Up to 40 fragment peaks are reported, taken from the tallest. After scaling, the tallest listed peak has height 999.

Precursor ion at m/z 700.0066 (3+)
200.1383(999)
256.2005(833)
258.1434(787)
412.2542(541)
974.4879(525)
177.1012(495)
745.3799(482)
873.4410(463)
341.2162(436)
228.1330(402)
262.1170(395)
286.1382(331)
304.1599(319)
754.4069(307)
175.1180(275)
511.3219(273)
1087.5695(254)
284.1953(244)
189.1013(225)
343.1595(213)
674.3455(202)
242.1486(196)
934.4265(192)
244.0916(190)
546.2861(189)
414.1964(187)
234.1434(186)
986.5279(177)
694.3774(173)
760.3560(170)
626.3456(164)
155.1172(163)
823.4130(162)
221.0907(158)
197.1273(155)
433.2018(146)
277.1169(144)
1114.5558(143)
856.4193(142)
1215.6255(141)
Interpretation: [+57.0215]-GIVDQSQQAYQEAFEISK 0.40
Neutral mass: 2096.998 Da
Fragment matches:
a2 200.14
b2 228.13
y2 234.14
y6 694.38
y7 823.41

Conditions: The digesting enzyme was trypsin. The method of fragmentation was HCD.